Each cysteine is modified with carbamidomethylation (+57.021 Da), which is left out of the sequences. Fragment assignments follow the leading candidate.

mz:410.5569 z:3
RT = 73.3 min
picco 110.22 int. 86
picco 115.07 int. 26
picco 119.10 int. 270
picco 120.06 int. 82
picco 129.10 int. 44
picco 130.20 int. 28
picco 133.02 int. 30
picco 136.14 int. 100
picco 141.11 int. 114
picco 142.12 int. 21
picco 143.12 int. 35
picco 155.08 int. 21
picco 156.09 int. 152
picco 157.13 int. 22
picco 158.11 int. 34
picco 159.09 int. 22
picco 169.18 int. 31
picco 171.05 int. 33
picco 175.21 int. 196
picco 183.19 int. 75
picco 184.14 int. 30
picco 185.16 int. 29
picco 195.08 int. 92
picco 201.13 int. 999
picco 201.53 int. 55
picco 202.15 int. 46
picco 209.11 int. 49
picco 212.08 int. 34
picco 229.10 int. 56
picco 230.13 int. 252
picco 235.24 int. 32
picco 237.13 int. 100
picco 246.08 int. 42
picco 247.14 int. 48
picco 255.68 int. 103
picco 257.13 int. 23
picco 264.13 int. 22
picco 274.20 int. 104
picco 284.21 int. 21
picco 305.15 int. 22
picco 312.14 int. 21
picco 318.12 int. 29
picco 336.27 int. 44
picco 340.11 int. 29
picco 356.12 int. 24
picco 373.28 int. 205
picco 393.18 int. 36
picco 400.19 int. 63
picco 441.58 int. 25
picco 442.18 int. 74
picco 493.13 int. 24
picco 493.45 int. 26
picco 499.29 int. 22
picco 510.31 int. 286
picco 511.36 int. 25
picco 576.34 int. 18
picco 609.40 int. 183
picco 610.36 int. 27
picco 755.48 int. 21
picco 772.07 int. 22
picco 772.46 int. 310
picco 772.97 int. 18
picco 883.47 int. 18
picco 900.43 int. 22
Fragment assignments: y1 +R = 175.21, y2 +V = 274.20, y3 +V = 373.28, y4 +H = 510.31, y4²⁺ = 255.68, y5 +V = 609.40, y6 +Y = 772.46, y7 +Q = 900.43, b2 +DI = 229.10, y1-NH3 = 158.11, y2-NH3 = 257.13, y6-NH3 = 755.48, b3-H2O = 312.14, a2 = 201.13, imm. H = 110.22, imm. Y = 136.14, y4+i = 511.36, y5+i = 610.36
Putative peptide: DITQYVHVVR
Match confidence: confident, 99%
Lower-ranked matches: none
Molecular formula: C55H88N16O16
Theoretical neutral mass: 1228.6564 Da
Error: -6.1 ppm
Explained intensity: 54%
From protein: RNA helicase (AB1Y20_023078, A0AB34JG25)
Residues: 347-356
Order taken from the database: D1-I2

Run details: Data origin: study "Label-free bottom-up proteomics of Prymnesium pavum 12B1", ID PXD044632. The biological material was derived from Prymnesium parvum. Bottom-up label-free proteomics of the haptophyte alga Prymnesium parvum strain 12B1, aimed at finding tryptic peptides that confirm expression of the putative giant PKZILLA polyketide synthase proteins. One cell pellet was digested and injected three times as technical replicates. The sample: strain: 12B1; material: lyophilized cell pellet; extract: tryptic peptides (urea/SDS lysate). Digestion enzyme: trypsin. Note that the data were acquired on Orbitrap Fusion with HCD fragmentation. Low-resolution MS/MS; allow 0.5 m/z on fragment masses.